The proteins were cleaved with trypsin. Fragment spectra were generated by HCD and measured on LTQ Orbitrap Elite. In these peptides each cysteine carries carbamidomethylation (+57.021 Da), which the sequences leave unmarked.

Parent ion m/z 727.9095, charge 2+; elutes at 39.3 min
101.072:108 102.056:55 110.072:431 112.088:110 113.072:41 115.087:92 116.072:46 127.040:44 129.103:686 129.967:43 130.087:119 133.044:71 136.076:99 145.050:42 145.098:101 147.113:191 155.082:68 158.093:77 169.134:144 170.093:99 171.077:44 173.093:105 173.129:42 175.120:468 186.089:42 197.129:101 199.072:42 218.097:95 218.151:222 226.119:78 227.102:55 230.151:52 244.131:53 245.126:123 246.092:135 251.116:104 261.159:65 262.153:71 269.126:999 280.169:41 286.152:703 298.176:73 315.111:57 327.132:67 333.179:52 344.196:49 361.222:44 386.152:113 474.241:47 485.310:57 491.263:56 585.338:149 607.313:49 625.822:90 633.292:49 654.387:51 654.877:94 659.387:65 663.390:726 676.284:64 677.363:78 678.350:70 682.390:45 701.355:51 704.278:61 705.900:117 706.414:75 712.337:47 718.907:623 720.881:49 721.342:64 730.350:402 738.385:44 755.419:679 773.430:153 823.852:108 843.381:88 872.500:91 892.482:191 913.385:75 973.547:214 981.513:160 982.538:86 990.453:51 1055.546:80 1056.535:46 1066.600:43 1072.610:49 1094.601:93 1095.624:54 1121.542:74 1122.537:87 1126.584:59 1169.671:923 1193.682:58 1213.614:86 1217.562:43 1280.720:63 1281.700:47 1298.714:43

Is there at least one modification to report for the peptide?
None.

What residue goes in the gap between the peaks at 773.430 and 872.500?
Observed 99.070, residue mass 99.068, matched to valine (V).

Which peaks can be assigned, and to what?
175.120  y1 +R
262.153  y2 +S
361.222  y3 +V
659.387  y6 +GQI
773.430  y7 +N
872.500  y8 +V
973.547  y9 +T
1072.610  y10 +V
1169.671  y11 +P
585.338  y11^2
663.390  y12^2 +R
286.152  b2 +ER
682.390  b6
981.513  b9 +NGQ
491.263  b9^2
1094.601  b10 +I
158.093  y1-NH3
245.126  y2-NH3
344.196  y3-NH3
755.419  y7-H2O
654.387  y12-H2O^2
654.877  y12-NH3^2
269.126  b2-NH3
102.056  a1
1066.600  a10
718.907  precursor-H2O^2
169.134  internal PV-CO
186.089  internal GQ
197.129  internal PV
280.169  internal PVT-H2O
298.176  internal PVT
101.072  Imm-Q
112.088  Imm-R-NH3

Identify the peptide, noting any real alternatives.
ERPVTVNGQIVSR 99%

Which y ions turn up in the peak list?
y1, y2, y3, y6, y7, y8, y9, y10, y11 and y12.